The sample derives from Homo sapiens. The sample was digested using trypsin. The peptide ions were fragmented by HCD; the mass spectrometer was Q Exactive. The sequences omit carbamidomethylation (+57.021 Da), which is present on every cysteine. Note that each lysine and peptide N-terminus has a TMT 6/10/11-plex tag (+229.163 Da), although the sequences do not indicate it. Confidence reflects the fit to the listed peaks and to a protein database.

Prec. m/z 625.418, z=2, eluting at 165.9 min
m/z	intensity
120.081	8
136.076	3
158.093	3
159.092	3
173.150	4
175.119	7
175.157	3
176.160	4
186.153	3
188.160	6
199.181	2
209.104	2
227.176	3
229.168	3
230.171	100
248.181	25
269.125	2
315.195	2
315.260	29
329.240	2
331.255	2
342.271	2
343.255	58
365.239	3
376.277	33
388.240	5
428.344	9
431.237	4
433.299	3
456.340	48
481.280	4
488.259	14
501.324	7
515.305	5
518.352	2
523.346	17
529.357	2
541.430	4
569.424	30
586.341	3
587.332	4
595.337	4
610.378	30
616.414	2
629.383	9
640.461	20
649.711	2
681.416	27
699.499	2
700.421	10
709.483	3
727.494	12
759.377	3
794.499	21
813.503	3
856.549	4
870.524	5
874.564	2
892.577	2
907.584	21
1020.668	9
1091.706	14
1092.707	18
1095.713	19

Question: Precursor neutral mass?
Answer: The value is 1248.821 Da, the product of (m/z − 1.00728) and 2.

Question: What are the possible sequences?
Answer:
1. LLLASFK - very high

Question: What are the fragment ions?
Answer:
y1: 376.277
y2: 523.346
y3: 610.378
y4: 681.416
y5: 794.499
y6: 907.584
b1: 343.255
b2: 456.340
b3: 569.424
b4: 640.461
b5: 727.494
b6: 874.564
b5-H2O: 709.483
b6-H2O: 856.549
a1: 315.260
a2: 428.344
a3: 541.430
a5: 699.499
precursor-H2O^2: 616.414
LL-CO internal: 199.181
LL internal: 227.176
Imm-F: 120.081
cleaved tag: 230.171

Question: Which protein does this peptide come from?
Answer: Syntaxin-8 (STX8, Q9UNK0), residues 92 to 98.